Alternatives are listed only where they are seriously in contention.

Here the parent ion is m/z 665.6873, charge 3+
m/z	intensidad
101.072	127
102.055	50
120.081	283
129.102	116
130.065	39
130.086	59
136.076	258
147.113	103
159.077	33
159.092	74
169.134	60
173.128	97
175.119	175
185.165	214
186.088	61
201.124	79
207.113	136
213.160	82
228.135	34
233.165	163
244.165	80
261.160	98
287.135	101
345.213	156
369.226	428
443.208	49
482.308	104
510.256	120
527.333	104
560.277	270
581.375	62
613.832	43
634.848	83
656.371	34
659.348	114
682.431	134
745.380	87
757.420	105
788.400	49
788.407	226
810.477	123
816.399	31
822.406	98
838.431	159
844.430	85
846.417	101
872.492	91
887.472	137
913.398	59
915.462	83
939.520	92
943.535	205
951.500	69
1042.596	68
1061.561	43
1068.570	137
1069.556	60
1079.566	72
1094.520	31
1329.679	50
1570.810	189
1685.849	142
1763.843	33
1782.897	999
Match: LVPDDESRNVLTEGVPVR
Assignment confidence: 0.80
Next best: RKEEC[Carbamidomethyl]LVQITNISFEK isolated at M+1 - 0.05
Different peptides fit this precursor.
Measured neutral mass: 1994.040 Da
Annotation (best match): immonium E at 102.055; y1 at 175.119; a2 at 185.165; b2 at 213.160; y5 at 527.333; y6 at 656.371; y7 at 757.420; y14 at 1570.810; y15 at 1685.849; y16 at 1782.897

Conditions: The sample material stems from Trypanosoma brucei. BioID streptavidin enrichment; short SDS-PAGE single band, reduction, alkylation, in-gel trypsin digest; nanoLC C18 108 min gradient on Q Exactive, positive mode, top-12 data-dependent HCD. Recorded for this sample: material: cells; time: bloodstream form. Digest: trypsin. Instrument of acquisition: Q Exactive. Fragments with a clear isotope pattern were recalculated as singly charged ions.